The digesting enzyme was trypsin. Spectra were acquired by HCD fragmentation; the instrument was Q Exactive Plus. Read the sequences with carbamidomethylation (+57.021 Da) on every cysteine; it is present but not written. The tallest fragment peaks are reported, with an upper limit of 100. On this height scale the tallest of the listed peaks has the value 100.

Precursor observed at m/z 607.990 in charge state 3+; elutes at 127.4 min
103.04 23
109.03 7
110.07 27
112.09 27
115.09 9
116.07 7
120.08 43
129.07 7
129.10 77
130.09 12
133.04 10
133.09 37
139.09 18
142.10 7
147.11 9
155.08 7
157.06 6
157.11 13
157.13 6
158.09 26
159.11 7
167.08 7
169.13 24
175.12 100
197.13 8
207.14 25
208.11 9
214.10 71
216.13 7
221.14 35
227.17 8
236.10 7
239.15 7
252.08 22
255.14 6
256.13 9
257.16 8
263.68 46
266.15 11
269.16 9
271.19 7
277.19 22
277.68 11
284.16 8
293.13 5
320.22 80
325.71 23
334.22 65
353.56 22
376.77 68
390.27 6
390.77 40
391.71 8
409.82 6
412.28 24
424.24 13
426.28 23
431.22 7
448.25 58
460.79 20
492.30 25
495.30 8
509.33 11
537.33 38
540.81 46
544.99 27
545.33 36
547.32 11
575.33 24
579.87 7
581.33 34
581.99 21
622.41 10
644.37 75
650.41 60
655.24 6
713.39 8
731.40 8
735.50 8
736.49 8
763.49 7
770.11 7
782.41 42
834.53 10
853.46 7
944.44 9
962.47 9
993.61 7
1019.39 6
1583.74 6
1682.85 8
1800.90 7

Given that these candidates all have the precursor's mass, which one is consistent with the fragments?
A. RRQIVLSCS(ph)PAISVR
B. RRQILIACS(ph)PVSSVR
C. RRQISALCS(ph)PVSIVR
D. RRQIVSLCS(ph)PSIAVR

The answer is B. b and y ions with a match: 4 for A, 10 for B, 4 for C and 4 for D.

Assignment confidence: firm, 99%
Fragment matches:
175.12,y1
448.25,y4
547.32,y5
644.37,y6
157.11,b2²⁺
221.14,b3²⁺
277.68,b4²⁺
334.22,b5²⁺
390.77,b6²⁺
426.28,b7²⁺
158.09,y1-NH3
257.16,y2-NH3
431.22,y4-NH3
713.39,y7-H3PO4
424.24,b3-NH3
537.33,b4-NH3
269.16,b4-NH3²⁺
650.41,b5-NH3
325.71,b5-NH3²⁺
763.49,b6-NH3
834.53,b7-NH3
540.81,b9-H3PO4²⁺
575.33,p-H3PO4³⁺
266.15,int PVS-H2O
284.16,int PVS
112.09,imm. R-NH3
133.04,imm. C(cam)